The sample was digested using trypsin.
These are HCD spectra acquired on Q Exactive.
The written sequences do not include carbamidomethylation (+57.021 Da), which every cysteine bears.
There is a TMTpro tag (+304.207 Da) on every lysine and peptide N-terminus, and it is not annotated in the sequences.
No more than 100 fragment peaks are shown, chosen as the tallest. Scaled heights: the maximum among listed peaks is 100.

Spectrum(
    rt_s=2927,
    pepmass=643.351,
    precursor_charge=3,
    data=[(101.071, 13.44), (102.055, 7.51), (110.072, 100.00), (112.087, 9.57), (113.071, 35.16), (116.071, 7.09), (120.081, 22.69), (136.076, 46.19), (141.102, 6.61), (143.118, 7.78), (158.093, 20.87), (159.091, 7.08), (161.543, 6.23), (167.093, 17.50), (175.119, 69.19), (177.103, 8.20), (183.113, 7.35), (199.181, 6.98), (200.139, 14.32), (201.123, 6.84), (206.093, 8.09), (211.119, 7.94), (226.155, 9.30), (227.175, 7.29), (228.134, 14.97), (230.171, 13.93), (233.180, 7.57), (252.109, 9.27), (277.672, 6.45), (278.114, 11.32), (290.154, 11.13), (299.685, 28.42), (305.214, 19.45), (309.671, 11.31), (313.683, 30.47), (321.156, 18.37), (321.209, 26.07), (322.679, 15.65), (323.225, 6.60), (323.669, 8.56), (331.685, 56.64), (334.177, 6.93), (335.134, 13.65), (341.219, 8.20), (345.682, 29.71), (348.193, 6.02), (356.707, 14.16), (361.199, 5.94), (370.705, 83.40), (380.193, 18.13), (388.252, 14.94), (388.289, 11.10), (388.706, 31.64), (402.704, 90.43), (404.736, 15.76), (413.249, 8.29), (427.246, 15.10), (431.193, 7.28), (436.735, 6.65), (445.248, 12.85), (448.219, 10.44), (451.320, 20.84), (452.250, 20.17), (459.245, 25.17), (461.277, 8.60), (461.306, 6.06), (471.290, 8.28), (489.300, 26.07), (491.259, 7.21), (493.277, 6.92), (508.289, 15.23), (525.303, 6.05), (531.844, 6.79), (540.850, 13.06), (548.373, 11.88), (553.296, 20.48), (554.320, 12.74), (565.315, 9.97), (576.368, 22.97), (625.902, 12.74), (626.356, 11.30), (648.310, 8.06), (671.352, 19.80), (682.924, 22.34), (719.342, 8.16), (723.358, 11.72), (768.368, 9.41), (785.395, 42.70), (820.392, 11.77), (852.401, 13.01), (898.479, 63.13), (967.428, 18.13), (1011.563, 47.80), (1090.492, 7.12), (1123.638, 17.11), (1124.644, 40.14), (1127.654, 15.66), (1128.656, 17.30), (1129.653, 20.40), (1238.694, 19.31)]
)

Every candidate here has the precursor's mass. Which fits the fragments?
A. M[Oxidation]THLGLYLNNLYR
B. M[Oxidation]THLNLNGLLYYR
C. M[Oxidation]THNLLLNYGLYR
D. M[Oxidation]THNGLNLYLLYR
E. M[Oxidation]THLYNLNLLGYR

C fits best.

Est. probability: 99%
Labelled peaks: {"y1": 175.12, "y4": 508.29, "y5": 671.35, "y6": 785.40, "y7": 898.48, "y8": 1011.56, "y9": 1124.64, "y10": 1238.69, "b1": 452.25, "b2": 553.30, "b3++": 345.68, "b4++": 402.70, "b5++": 459.25, "y1-NH3": 158.09, "y2-NH3": 321.16, "y4-NH3": 491.26, "y6-NH3": 768.37, "y9-NH3++": 554.32, "b2-CH4SO": 489.30, "b3-CH4SO": 626.36, "a2": 525.30, "int YGL": 334.18, "int NYG": 335.13, "int NLL": 341.22, "int LNYG": 448.22, "imm H": 110.07, "imm R-NH3": 112.09, "imm Y": 136.08, "whole tag": 305.21}